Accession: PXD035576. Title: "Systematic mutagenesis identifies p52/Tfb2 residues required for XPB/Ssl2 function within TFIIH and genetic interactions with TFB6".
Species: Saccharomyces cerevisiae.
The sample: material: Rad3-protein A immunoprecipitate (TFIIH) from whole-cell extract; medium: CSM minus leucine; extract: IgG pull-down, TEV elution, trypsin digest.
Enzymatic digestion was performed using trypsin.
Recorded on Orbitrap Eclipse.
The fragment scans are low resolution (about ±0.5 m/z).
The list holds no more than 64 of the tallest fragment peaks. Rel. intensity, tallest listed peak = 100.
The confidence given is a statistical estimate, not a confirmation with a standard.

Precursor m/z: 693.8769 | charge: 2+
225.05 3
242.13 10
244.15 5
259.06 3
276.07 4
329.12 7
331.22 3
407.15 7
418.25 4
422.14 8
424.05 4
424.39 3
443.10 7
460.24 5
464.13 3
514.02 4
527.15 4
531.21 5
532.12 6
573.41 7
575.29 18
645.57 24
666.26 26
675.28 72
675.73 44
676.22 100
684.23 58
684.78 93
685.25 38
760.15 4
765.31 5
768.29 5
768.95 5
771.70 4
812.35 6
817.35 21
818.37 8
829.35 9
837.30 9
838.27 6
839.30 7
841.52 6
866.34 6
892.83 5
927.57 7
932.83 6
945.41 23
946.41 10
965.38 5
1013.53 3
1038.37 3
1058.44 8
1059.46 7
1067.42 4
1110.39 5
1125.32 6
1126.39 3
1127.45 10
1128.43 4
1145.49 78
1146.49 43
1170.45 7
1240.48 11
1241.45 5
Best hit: LQSLQEIDEAIK
Confidence: 0.99
Next best: none close
Modified residues: none; Theoretical neutral mass: 1385.7402 Da; Precursor mass error: -0.7 ppm; Bonds covered: 9 of 11; Protein match: RQC trigger complex subunit RQT4 (RQT4, P36119); Residues: 152-163; Species: Saccharomyces cerevisiae; Precursor neutral mass: 1385.739 Da; Order not shown by the fragments: L1-Q2, E6-I7
Peak assignments: 225.05 is b2-NH3+, 242.13 is b2+, 329.12 is b3+, 331.22 is y3+, 424.05 is b4-H2O+, 443.10 is y4-NH3+, 460.24 is y4+, 573.41 is y10++, 575.29 is y5+, 684.78 is p-H2O++, 812.35 is b7+, 817.35 is y7+, 818.37 is y7+ 13C, 945.41 is y8+, 946.41 is y8+ 13C, 1038.37 is b9-H2O+, 1058.44 is y9+, 1059.46 is y9+ 13C, 1110.39 is b10-NH3+, 1127.45 is b10+, 1145.49 is y10+, 1146.49 is y10+ 13C, 1240.48 is b11+, 1241.45 is b11+ 13C